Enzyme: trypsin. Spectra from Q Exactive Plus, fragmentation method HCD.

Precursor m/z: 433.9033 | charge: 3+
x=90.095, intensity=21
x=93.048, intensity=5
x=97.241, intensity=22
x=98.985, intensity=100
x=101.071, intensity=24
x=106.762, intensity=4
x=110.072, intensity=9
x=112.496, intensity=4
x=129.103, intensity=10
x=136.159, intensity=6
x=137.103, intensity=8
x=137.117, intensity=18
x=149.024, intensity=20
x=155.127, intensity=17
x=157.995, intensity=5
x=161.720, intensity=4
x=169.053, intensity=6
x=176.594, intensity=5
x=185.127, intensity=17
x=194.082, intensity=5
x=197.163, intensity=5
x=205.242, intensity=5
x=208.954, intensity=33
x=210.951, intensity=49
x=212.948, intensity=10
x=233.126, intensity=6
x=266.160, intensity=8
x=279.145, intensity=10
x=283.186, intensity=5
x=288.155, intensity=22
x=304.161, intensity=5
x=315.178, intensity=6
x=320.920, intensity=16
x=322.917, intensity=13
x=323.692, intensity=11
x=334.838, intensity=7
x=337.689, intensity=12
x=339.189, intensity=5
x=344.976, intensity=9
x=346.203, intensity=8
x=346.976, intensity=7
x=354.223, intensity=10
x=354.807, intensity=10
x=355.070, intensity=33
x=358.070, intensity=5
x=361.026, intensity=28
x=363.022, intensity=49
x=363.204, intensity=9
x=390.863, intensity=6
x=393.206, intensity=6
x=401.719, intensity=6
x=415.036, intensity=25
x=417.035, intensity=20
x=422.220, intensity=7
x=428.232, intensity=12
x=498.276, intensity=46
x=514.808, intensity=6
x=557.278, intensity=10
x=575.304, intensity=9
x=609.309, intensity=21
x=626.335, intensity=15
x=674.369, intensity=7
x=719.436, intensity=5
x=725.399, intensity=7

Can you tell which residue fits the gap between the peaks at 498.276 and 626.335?
Delta = 128.059; match: glutamine (Q) (residue mass 128.059).

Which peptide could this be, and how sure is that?
K(+8.01)THAEVQGSAQK(+8.01) (probable, 90%)

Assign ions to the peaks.
ion	m/z
Imm-Q	101.071
Imm-H	110.072
y1-H2O	137.117
y1	155.127
y2-NH3	266.160
y2	283.186
b5^2	288.155
b6^2	337.689
y3	354.223
y7^2	363.204
b7-NH3^2	393.206
b7^2	401.719
parent-NH3^3	428.232
y5	498.276
b5	575.304
y6-NH3	609.309
y6	626.335
b6	674.369
y7	725.399

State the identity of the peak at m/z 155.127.
Ion: y1. m/z: 155.127. Corresponds to the last residue (K), charge 1+.

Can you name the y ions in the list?
y1, y2, y3, y5, y6 and y7.